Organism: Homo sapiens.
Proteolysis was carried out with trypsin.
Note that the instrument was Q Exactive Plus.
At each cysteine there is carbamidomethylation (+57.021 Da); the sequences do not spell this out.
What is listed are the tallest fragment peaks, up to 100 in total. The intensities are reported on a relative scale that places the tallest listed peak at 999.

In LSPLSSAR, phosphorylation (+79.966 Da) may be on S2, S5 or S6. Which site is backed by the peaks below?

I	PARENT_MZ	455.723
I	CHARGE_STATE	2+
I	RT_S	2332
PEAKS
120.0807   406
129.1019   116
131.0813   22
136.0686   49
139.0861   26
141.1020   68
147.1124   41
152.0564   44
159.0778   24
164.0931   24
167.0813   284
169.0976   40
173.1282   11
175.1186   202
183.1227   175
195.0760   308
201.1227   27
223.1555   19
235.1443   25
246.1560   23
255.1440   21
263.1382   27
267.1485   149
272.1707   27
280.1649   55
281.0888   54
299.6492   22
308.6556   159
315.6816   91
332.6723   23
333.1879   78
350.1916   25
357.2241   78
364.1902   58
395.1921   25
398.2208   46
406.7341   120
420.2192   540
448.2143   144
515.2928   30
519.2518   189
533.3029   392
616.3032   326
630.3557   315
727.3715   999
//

The answer is S2, corresponding to LS[Phospho]PLSSAR. Supporting ion data: y4 at 420.2192, y5 at 533.3029 and y6 at 630.3557. Fit: S2, not S5. Agreement with y4 at 420.2192, y5 at 533.3029 and y6 at 630.3557 is found for S2 but not for S6.

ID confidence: confident
Peak assignments:
175.1186	y1
246.1560	y2
280.1649	b3-H3PO4
281.0888	b2
315.6816	y6++
333.1879	y3
350.1916	y7-H3PO4++
406.7341	parent-H3PO4++
420.2192	y4
515.2928	y5-H2O
533.3029	y5
630.3557	y6